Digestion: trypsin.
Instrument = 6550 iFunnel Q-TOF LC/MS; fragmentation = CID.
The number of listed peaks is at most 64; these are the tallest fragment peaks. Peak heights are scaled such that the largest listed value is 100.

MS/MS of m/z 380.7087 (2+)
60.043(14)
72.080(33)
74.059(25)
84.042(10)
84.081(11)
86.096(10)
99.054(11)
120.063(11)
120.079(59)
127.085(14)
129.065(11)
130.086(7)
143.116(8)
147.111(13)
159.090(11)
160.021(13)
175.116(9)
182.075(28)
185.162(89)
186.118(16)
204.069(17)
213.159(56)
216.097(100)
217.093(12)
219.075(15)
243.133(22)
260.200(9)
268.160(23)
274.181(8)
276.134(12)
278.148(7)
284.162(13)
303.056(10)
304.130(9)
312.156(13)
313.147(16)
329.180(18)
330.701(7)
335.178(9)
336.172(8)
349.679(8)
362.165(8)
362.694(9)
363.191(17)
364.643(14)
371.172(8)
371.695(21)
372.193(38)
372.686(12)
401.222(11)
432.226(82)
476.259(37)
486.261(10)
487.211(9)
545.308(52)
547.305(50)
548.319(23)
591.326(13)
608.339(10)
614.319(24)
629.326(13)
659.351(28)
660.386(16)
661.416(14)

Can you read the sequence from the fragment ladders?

The precursor appears at m/z 380.7087 with charge 2+; its neutral mass is 759.403 Da.

y series (read from the C-terminus; start 19.018, water plus a proton):
y1 147.111: +128.093 = K
y2 278.148: +131.037 = M
y4 432.226: +154.078 = a gap (could be G + P, in either order)
y5 545.308: +113.082 = L/I
y6 659.351: +114.043 = N
Last y ion to MH+: 101.06 = T

b series, reading in from the N-terminus, initial value a proton (1.007):
b2 216.097: +215.090 = a gap (could be N + T, or Q + S, in either order)
b3 329.180: +113.083 = L/I

These steps get as far as TNL<154.078>MK, leaving the gaps open. Any L could be I.

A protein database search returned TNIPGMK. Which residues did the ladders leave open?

PG accounts for the 154.078 gap (calc. 154.074).
The whole peptide comes to 759.395 Da, against 759.403 measured.

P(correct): 0.90
Identified fragments:
| m/z | ion |
|---|---|
| 74.059 | a1 |
| 84.081 | Imm-K-NH3 |
| 86.096 | Imm-L/I |
| 130.086 | y1-NH3 |
| 147.111 | y1 |
| 216.097 | b2 |
| 278.148 | y2 |
| 312.156 | b3-NH3 |
| 329.180 | b3 |
| 371.695 | prec-H2O++ |
| 372.193 | prec-NH3++ |
| 432.226 | y4 |
| 545.308 | y5 |
| 659.351 | y6 |